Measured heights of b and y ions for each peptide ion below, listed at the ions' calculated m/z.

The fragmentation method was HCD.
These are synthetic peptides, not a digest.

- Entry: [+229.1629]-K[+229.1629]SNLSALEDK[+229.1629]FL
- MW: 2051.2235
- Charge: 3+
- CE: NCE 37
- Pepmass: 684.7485
m/z (Th) | I % | assignment
----- | ----- | -----
279.1703 | 4 | y2
294.2177 | 7 | b1 2+
337.7337 | 10 | b2 2+
394.7552 | 71 | b3 2+
451.2972 | 39 | b4 2+
494.8132 | 100 | b5 2+
530.3318 | 73 | b6 2+
586.8738 | 32 | b7 2+
636.4282 | 61 | y3
651.3951 | 21 | b8 2+
674.4601 | 2 | b2
708.9086 | 55 | b9 2+
751.4551 | 28 | y4
788.5031 | 10 | b3
880.4977 | 31 | y5
901.5871 | 7 | b4
988.6191 | 8 | b5
993.5818 | 18 | y6
1059.6562 | 9 | b6
1064.6189 | 15 | y7
1151.6510 | 16 | y8
1172.7404 | 3 | b7
1264.7350 | 2 | y9
1301.7830 | 2 | b8
1378.7780 | 1 | y10
1416.8098 | 3 | b9
1465.8099 | 2 | y11

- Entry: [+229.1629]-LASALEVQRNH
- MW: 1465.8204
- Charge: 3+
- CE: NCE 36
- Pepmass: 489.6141
m/z (Th) | I % | assignment
----- | ----- | -----
156.0768 | 30 | y1
270.1197 | 6 | y2
277.6433 | 3 | y4 2+
327.1775 | 10 | y5 2+
343.2543 | 15 | b1
391.6988 | 3 | y6 2+
414.2914 | 21 | b2
426.2208 | 11 | y3
448.2408 | 2 | y7 2+
501.3234 | 59 | b3
554.2794 | 31 | y4
572.3605 | 100 | b4
599.3613 | 7 | b9 2+
653.3478 | 27 | y5
656.3828 | 8 | b10 2+
685.4446 | 27 | b5
782.3904 | 20 | y6
814.4872 | 16 | b6
895.4744 | 3 | y7
913.5556 | 1 | b7

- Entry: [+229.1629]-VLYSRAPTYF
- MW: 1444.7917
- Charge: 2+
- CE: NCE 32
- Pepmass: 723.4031
m/z (Th) | I % | assignment
----- | ----- | -----
166.0863 | 25 | y1
329.1496 | 25 | y2
329.2386 | 69 | b1
424.7632 | 42 | b5 2+
442.3227 | 39 | b2
460.2818 | 9 | b6 2+
527.2500 | 20 | y4
559.3320 | 29 | b8 2+
598.2871 | 9 | y5
605.3860 | 19 | b3
640.8636 | 37 | b9 2+
692.4180 | 11 | b4
754.3882 | 6 | y6
841.4203 | 18 | y7
848.5192 | 10 | b5
1004.4836 | 46 | y8
1117.5676 | 100 | y9

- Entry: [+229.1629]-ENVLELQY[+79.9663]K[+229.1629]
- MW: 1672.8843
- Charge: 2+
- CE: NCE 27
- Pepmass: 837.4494
m/z (Th) | I % | assignment
----- | ----- | -----
359.2128 | 84 | b1
376.2757 | 100 | y1
473.2557 | 35 | b2
572.3242 | 92 | b3
619.3054 | 40 | y2
685.4082 | 74 | b4
747.3640 | 17 | y3
814.4508 | 89 | b5
860.4481 | 80 | y4
927.5349 | 27 | b6
989.4906 | 26 | y5
1102.5747 | 47 | y6
1201.6431 | 25 | y7
1298.6230 | 14 | b8
1315.6860 | 17 | y8

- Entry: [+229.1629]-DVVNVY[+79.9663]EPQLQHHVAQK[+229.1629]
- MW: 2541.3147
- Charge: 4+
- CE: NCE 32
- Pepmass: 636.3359
m/z (Th) | I % | assignment
----- | ----- | -----
345.1971 | 3 | b1
376.2757 | 7 | y1
406.2530 | 5 | y5 2+
444.2656 | 25 | b2
472.2754 | 42 | y10 3+
474.7825 | 9 | y6 2+
504.3343 | 7 | y2
538.8118 | 4 | y7 2+
543.3340 | 32 | b3
575.3714 | 22 | y3
595.3538 | 16 | y8 2+
596.2995 | 2 | y12 3+
657.3769 | 60 | b4
659.3831 | 10 | y9 2+
667.3366 | 1 | y14 3+
674.4398 | 8 | y4
707.9095 | 100 | y10 2+
756.4453 | 34 | b5
772.4308 | 12 | y11 2+
811.4988 | 8 | y5
893.9456 | 25 | y12 2+
934.9483 | 2 | b13 2+
943.4798 | 3 | y13 2+
948.5577 | 4 | y6
999.4750 | 7 | b6
1000.5013 | 4 | y14 2+
1128.5176 | 10 | b7

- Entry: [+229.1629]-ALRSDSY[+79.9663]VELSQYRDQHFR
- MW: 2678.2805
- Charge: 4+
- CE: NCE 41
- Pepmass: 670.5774
m/z (Th) | I % | assignment
----- | ----- | -----
175.1190 | 54 | y1
285.6999 | 20 | b3 2+
301.2073 | 15 | b1
322.1874 | 17 | y2
329.2159 | 4 | b4 2+
386.7294 | 100 | b5 2+
414.2914 | 16 | b2
430.2454 | 12 | b6 2+
459.2463 | 13 | y3
511.2518 | 6 | y7 2+
551.7602 | 23 | b7 2+
575.2811 | 4 | y8 2+
587.3049 | 48 | y4
601.2944 | 17 | b8 2+
618.7971 | 18 | y9 2+
665.8157 | 53 | b9 2+
675.3391 | 30 | y10 2+
698.3349 | 14 | b15 3+
702.3318 | 16 | y5
722.3577 | 11 | b10 2+
739.8604 | 23 | y11 2+
741.0211 | 8 | b16 3+
765.8738 | 3 | b11 2+
772.4515 | 3 | b5
786.7074 | 5 | b17 3+
789.3946 | 21 | y12 2+
829.9031 | 6 | b12 2+
835.7302 | 4 | b18 3+
910.9094 | 3 | y13 2+
911.4347 | 3 | b13 2+
954.4254 | 11 | y14 2+
1021.4962 | 3 | y7
1102.5132 | 3 | b7

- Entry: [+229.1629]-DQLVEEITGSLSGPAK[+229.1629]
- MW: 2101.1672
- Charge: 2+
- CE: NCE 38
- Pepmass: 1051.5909
m/z (Th) | I % | assignment
----- | ----- | -----
345.1971 | 80 | b1
376.2757 | 61 | y1
447.3128 | 3 | y2
473.2557 | 100 | b2
544.3656 | 48 | y3
586.3398 | 86 | b3
601.3871 | 62 | y4
685.4082 | 55 | b4
688.4191 | 50 | y5
801.5032 | 15 | y6
814.4508 | 51 | b5
815.4667 | 11 | y14 2+
888.5352 | 12 | y7
943.4934 | 67 | b6
945.5566 | 19 | y8
1046.6044 | 25 | y9
1056.5775 | 20 | b7
1157.6251 | 8 | b8
1159.6884 | 7 | y10
1214.6466 | 3 | b9
1288.7310 | 5 | y11
1301.6786 | 8 | b10
1417.7736 | 6 | y12

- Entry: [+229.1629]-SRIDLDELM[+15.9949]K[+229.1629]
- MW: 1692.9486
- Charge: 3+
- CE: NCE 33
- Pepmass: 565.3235
m/z (Th) | I % | assignment
----- | ----- | -----
351.2108 | 70 | b4 2+
376.2757 | 20 | y1
465.2663 | 100 | b6 2+
523.3112 | 15 | y2
529.7876 | 35 | b7 2+
586.3297 | 15 | b8 2+
636.3952 | 10 | y3
765.4378 | 15 | y4
993.5488 | 5 | y6

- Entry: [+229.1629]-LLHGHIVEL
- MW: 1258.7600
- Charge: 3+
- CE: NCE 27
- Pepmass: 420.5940
m/z (Th) | I % | assignment
----- | ----- | -----
132.1019 | 16 | y1
261.1445 | 2 | y2
343.2543 | 1 | b1
394.2425 | 100 | b5 2+
450.7845 | 57 | b6 2+
456.3383 | 3 | b2
500.3187 | 23 | b7 2+
564.8400 | 20 | b8 2+
593.3973 | 3 | b3
650.4187 | 5 | b4
787.4776 | 3 | b5

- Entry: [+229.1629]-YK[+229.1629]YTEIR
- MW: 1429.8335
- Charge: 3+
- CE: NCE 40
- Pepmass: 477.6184
m/z (Th) | I % | assignment
----- | ----- | -----
175.1190 | 100 | y1
288.2030 | 100 | y2
375.7494 | 20 | b2 2+
393.2336 | 12 | b1
417.2456 | 4 | y3
507.8049 | 22 | b4 2+
518.2933 | 8 | y4
519.8109 | 5 | y6 2+
572.3262 | 31 | b5 2+
628.8682 | 7 | b6 2+
681.3566 | 7 | y5

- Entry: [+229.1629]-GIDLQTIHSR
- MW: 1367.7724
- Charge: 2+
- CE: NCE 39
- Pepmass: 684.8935
m/z (Th) | I % | assignment
----- | ----- | -----
175.1190 | 50 | y1
262.1510 | 16 | y2
287.1917 | 34 | b1
399.2099 | 18 | y3
400.2757 | 18 | b2
512.2939 | 10 | y4
515.3027 | 100 | b3
554.3217 | 8 | b8 2+
597.8376 | 5 | b9 2+
613.3416 | 10 | y5
628.3867 | 21 | b4
741.4002 | 12 | y6
756.4453 | 33 | b5
854.4843 | 76 | y7
857.4930 | 48 | b6
969.5112 | 18 | y8
970.5771 | 27 | b7
1082.5953 | 6 | y9
1107.6360 | 4 | b8

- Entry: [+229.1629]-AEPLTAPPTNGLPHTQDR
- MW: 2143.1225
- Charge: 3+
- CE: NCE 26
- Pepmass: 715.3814
m/z (Th) | I % | assignment
----- | ----- | -----
175.1190 | 2 | y1
377.1855 | 16 | y6 2+
430.2499 | 5 | b2
519.2521 | 2 | y4
618.3100 | 2 | y11 2+
666.8364 | 100 | y12 2+
702.3549 | 5 | y13 2+
741.4344 | 9 | b5
753.3638 | 32 | y6
812.4716 | 59 | b6
863.9699 | 1 | b15 2+
923.4694 | 2 | y8
985.5127 | 2 | b17 2+
1037.5123 | 2 | y9
1138.5599 | 4 | y10
1235.6127 | 12 | y11
1332.6655 | 6 | y12
1391.7732 | 5 | b12

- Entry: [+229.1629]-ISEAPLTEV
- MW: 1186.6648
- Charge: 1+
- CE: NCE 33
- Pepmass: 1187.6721
m/z (Th) | I % | assignment
----- | ----- | -----
343.2543 | 25 | b1
348.1765 | 4 | y3
430.2863 | 14 | b2
558.3134 | 17 | y5
559.3289 | 76 | b3
629.3505 | 5 | y6
630.3660 | 100 | b4
727.4188 | 12 | b5
840.5028 | 21 | b6
941.5505 | 14 | b7
1070.5931 | 14 | b8